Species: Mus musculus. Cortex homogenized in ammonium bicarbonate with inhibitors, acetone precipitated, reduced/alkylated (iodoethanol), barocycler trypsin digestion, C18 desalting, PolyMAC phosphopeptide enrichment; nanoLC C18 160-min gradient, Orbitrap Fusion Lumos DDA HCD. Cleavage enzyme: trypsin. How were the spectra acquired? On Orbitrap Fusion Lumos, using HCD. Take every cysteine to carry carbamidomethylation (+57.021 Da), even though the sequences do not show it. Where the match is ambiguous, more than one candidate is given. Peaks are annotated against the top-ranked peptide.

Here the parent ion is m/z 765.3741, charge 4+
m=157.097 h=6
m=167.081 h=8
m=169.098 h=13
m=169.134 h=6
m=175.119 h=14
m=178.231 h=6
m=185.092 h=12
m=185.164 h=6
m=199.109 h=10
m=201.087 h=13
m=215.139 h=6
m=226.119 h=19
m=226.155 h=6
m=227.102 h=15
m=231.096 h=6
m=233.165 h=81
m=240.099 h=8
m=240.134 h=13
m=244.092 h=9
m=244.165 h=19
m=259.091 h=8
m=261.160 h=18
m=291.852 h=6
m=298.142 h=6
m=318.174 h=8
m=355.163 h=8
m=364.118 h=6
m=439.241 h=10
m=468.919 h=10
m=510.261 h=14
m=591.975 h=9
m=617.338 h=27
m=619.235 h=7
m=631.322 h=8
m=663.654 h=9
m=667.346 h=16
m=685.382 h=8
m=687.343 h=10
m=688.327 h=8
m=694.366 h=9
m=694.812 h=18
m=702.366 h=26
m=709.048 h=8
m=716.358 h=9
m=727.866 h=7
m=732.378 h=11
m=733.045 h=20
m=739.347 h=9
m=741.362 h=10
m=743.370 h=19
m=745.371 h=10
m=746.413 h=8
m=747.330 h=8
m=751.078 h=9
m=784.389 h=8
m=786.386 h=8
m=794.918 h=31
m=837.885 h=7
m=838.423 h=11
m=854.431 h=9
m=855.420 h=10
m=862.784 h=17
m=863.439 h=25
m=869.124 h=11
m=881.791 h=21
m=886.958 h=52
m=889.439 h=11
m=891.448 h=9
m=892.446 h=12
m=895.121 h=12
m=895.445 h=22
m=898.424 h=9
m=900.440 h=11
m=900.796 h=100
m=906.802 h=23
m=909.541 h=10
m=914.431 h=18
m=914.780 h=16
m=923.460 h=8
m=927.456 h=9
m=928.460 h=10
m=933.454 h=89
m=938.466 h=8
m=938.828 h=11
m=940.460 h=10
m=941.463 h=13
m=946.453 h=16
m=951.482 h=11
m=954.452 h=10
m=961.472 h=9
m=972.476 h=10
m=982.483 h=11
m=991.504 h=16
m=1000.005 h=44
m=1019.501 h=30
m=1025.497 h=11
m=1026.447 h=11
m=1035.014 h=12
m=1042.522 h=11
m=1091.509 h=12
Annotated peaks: y1 (175.119), y6 (617.338), y7 (732.378), y9 (900.440), y14(3+) (468.919), y16(2+) (794.918), y17(2+) (838.423), y18(2+) (886.958), y19(2+) (951.482), y20(2+) (1000.005), y26(3+) (895.445), y27(3+) (914.431), y28(3+) (933.454), b2 (261.160), y8-17 (786.386), y14-17(2+) (694.366), y20-17(2+) (991.504), a2 (233.165), internal GPA (226.119)
Suggested sequence: FLGGPARPPS[Phospho]PEPSPSPGPPRPADSLANGR [probable, 90%]
Modifications: phosphorylation on S10
Molecular formula: C131H205N40O43P
Error: -4.9 ppm
Cleavages seen: 13 of 29
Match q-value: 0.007
From protein: Beta-1 adrenergic receptor (Adrb1, P34971)
Precursor neutral mass: 3057.467 Da